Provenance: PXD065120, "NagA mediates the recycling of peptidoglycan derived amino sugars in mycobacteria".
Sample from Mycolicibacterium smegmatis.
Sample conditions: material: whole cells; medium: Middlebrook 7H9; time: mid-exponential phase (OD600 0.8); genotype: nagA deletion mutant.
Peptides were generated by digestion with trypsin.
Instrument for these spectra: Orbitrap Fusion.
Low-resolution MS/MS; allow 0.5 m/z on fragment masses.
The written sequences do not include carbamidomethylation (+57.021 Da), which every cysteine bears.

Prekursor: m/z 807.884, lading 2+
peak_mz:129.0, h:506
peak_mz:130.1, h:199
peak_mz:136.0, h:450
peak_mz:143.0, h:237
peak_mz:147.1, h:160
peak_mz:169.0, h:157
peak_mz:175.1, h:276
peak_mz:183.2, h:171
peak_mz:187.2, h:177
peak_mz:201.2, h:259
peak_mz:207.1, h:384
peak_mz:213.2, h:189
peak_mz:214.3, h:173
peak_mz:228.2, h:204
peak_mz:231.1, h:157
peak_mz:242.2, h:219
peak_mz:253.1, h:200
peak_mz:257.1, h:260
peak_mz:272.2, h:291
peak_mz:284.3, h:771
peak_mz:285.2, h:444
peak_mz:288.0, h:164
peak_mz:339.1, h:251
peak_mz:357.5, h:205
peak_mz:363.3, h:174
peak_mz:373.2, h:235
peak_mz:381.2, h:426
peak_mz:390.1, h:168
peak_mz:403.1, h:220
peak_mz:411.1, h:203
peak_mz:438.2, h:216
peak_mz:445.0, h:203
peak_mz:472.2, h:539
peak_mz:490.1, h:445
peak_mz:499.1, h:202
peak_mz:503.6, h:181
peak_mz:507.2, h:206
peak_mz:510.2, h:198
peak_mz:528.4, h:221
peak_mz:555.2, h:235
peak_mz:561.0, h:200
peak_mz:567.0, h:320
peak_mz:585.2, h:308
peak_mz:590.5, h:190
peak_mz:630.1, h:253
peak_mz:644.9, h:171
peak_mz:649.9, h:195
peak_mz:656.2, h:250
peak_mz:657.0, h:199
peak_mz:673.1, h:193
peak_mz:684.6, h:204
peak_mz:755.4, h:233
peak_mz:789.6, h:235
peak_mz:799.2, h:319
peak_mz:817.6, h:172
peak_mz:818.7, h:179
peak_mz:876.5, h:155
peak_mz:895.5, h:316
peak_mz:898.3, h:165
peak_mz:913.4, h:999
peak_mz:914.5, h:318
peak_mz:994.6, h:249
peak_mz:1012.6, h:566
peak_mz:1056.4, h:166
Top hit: DDDGSIVGTVTGVDHK
Confidence: near certain
Could also be: nothing close
Mods: none; Calculated mass: 1613.7533 Da; Cleavages seen: 10 of 15; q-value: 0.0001; Precursor neutral mass: 1613.753 Da; Order taken from the database: D3-G4, G8-T9, G12-D14
Labelled peaks:
  129.0 y1-H2O
  147.1 y1
  231.1 b2
  284.3 y2
  403.1 b4
  472.2 b5-H2O
  490.1 b5
  555.2 y5
  585.2 b6-H2O
  656.2 y6
  755.4 y7
  799.2 precursor-H2O++
  913.4 y9
  914.5 y9 13C
  1012.6 y10